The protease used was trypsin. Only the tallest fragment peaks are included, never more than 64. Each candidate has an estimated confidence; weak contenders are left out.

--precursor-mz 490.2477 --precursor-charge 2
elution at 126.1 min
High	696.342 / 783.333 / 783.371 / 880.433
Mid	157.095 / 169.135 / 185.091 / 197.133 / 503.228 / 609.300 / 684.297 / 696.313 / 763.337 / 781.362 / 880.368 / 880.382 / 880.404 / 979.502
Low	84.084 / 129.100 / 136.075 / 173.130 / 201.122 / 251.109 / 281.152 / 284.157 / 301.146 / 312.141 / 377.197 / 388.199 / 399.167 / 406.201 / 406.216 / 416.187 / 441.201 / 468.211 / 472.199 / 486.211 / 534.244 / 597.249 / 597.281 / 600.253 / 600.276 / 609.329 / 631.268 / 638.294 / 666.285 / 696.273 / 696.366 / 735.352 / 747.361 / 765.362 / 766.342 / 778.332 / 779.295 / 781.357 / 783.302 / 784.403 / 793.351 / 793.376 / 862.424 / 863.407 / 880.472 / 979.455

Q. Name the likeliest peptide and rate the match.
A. VPSSGRDYV, secure

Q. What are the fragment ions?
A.
mz,ion
136.075,imm Y
169.135,a2
197.133,b2
281.152,y2
284.157,b3
388.199,internal-SSGR
416.187,internal-SGRD
600.276,internal-PSSGRD
609.300,y5
696.342,y6
765.362,y7-H2O
766.342,y7-NH3
783.371,y7
862.424,b8
863.407,y8-NH3
880.404,y8
979.502,prec

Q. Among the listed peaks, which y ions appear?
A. y2, y5, y6, y7 and y8.

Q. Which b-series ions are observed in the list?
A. b2, b3 and b8.